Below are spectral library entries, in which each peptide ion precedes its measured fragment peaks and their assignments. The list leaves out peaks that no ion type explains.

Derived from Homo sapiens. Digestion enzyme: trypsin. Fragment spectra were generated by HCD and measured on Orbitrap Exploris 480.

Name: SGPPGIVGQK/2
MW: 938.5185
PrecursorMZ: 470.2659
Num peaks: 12
129.102 21 y1-H2O
130.086 9 y1-NH3
145.061 6 b2
147.113 24 y1
242.114 8 b3
332.193 7 y3
349.714 16 y7 2+
398.240 100 y8 2+
431.262 6 y4
601.368 11 y6
698.419 67 y7
795.472 9 y8
How sure: near certain, 99%

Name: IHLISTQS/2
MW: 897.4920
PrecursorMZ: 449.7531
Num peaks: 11
216.098 22 y2-H2O
217.082 52 y2-NH3
223.156 13 a2
234.109 13 y2
251.150 76 b2
364.234 100 b3
477.318 44 b4
546.340 25 b5-H2O
564.351 23 b5
647.387 23 b6-H2O
665.398 14 b6
How sure: near certain, 99%

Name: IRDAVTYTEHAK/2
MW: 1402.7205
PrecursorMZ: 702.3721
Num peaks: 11
136.076 15 Y immonium
147.113 10 y1
218.150 18 y2
355.209 42 y3
425.208 12 y7 2+
484.251 15 y4
585.299 36 y5
645.825 20 y11 2+
748.362 45 y6
849.409 100 y7
948.478 27 y8
How sure: very likely, 90%

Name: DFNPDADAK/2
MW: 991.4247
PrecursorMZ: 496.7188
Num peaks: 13
120.081 19 F immonium
129.102 21 y1-H2O
147.113 16 y1
200.139 11 y2-H2O
201.123 17 y2-NH3
218.150 19 y2
235.108 100 a2
263.103 24 b2
308.650 10 y6 2+
399.150 15 int. PDAD
404.214 17 y4
616.293 90 y6
730.336 31 y7
How sure: near certain, 99%